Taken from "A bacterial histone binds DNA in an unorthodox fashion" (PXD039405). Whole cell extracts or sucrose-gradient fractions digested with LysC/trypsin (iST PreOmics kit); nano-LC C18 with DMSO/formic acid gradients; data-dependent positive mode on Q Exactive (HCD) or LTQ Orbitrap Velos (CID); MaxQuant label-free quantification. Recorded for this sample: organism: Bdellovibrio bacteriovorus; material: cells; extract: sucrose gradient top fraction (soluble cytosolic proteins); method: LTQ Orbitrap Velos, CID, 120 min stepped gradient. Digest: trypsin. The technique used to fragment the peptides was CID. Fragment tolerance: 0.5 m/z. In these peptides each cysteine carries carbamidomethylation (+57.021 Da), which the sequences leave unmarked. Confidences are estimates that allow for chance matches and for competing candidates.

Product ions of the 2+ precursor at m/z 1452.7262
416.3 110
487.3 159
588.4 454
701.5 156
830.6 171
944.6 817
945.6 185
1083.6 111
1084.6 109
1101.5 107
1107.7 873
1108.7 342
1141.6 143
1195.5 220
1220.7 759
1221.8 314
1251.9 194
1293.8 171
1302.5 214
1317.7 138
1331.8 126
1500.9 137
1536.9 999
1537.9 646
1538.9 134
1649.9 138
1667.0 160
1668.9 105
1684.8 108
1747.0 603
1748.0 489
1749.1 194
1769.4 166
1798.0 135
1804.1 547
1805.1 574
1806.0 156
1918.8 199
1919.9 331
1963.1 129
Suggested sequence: DWTINNNENGPLSTQLYNEITAIQR
Chance of being right: 90%
Close rivals: none
Modified residues: none
Formula: C125H194N36O44
Explained intensity: 82%
Backbone bonds with an ion: 15 of 24
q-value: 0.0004
Protein: branched-chain-amino-acid transaminase (B9G79_13015, A0A1Z3NAC8)
Residues: 316-340
Organism: Bdellovibrio bacteriovorus
Observed mass: 2903.438 Da
Residues whose order the peaks leave open: D1-W2, N5-N9, S13-Q15, I23-R25
What each peak is: {"416.3": "y3", "487.3": "y4", "588.4": "y5", "701.5": "y6", "830.6": "y7", "944.6": "y8", "945.6": "y8 M+1", "1083.6": "b9-18", "1101.5": "b9", "1107.7": "y9", "1108.7": "y9 M+1", "1141.6": "b10-17", "1195.5": "y21^2", "1220.7": "y10", "1221.8": "y10 M+1", "1251.9": "y22^2", "1302.5": "y23^2", "1331.8": "y11-17", "1536.9": "y13", "1537.9": "y13 M+1", "1649.9": "y14", "1684.8": "b15", "1747.0": "y15", "1748.0": "y15 M+1", "1798.0": "b16", "1804.1": "y16", "1805.1": "y16 M+1"}